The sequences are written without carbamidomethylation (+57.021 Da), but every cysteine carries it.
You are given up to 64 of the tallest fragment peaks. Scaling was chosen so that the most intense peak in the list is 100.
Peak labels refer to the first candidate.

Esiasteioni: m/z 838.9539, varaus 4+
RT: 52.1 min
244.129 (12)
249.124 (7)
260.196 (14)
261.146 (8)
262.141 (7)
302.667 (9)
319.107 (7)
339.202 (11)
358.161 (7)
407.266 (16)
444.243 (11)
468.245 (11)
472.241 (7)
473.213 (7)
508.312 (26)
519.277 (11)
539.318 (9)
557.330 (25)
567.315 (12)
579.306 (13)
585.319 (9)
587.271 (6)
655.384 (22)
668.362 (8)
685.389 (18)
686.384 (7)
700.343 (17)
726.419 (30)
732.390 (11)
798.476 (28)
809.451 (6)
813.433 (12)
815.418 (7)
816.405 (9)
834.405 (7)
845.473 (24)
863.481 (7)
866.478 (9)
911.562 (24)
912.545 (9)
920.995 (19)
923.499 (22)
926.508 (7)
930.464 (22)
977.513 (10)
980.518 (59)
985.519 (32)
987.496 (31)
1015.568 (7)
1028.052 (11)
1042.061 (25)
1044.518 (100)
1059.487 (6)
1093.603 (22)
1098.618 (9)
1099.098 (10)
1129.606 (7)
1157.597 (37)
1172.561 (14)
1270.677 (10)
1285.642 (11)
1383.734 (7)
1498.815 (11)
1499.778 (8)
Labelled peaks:
| m/z | ion |
|---|---|
| 260.196 | y(2) +LK |
| 407.266 | y(3) +F |
| 508.312 | y(4) +T |
| 655.384 | y(5) +F |
| 726.419 | y(6) +A |
| 930.464 | y(8) +GM[Oxidation] |
| 987.496 | y(9) +G |
| 1044.518 | y(10) +G |
| 1157.597 | y(11) +I |
| 579.306 | y(11)(2+) |
| 444.243 | b(4) |
| 557.330 | b(5) +I |
| 685.389 | b(6) +Q |
| 798.476 | b(7) +L |
| 911.562 | b(8) +I |
| 1270.677 | b(11) +NNM |
| 863.481 | b(15)(2+) |
| 920.995 | b(16)(2+) +D |
| 985.519 | b(17)(2+) +E |
| 1042.061 | b(18)(2+) +L |
| 809.451 | y(7)-CH4SO |
| 866.478 | y(8)-CH4SO |
| 923.499 | y(9)-CH4SO |
| 980.518 | y(10)-CH4SO |
| 1093.603 | y(11)-CH4SO |
| 539.318 | b(5)-H2O |
| 668.362 | b(6)-NH3 |
| 244.129 | internal-DK |
| 249.124 | internal-FT |
| 319.107 | internal-GGGM[Oxidation] |
| 358.161 | internal-DEL |
| 472.241 | internal-KVDE |
Peptide: VTDKIQLINNMLDKVDELIIGGGM[Oxidation]AFTFLK
Chance of being right: 99%
Molecular formula: C151H250N36O45S2 | Monoisotopic mass: 3351.7822 Da | Mass error: +1.3 ppm | Bond coverage: 19 of 29 | Protein's organism: Echinococcus multilocularis | Neutral mass: 3351.786 Da

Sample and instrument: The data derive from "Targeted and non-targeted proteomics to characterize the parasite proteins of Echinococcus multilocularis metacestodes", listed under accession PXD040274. The sample under study is from Echinococcus multilocularis. The sample: material: metacestode vesicle tissue; method: nanoLC C18, Q Exactive, data-dependent label-free. Protein cleavage by trypsin. The method of fragmentation was HCD.